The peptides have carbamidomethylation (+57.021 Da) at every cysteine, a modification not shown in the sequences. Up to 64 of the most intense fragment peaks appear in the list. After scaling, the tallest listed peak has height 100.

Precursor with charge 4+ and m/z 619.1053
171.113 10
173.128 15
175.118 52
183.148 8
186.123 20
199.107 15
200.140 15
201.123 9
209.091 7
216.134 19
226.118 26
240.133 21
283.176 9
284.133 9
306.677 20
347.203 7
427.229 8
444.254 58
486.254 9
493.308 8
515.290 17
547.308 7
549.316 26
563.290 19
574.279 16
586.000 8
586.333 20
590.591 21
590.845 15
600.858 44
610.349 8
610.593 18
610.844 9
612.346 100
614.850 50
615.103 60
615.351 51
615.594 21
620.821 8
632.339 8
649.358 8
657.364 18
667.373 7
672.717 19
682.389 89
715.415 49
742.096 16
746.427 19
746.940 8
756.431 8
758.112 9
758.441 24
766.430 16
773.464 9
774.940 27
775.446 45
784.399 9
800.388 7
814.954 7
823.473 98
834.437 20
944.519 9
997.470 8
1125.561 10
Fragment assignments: 175.118: y1 +R, 773.464: y6, 493.308: y8(2+) +LV, 600.858: y10(2+) +SQ, 682.389: y11(2+) +Y, 746.427: y12(2+) +K, 774.940: y13(2+) +G, 823.473: y14(2+) +P, 549.316: y14(3+), 944.519: y16(2+) +NQ, 672.717: y17(3+) +K, 715.415: y18(3+) +K, 758.112: y19(3+) +K, 590.591: y20(4+) +S, 657.364: y5-17, 756.431: y6-17, 766.430: y13-17(2+), 814.954: y14-17(2+), 547.308: b10-17(2+), 614.850: precursor-17(4+), 283.176: PGK internal, 590.845: y20(4+)+i, 615.103: precursor-17(4+)+i, 615.351: precursor-17(4+)+2i, 775.446: y13(2+)+i
Top hit: NSKKKNQPGKYSQLVVETIRR, probability 0.99
Monoisotopic mass: 2472.3925 Da; Share of listed intensity explained: 54%; Bond coverage: 13 of 20; From protein: Histone H1.10 (H1-10, Q92522); Species: Homo sapiens; Precursor neutral mass: 2472.392 Da; Order not fixed by the main ion series: N6-Q7, S12-Q13, L14-V15, V16-R20

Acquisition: Sample from Homo sapiens. Sample details: clinical group: rheumatoid arthritis; material: CD14+ monocytes; method: LC-MS/MS Q Exactive. Digestion enzyme: trypsin. Ions fragmented via HCD.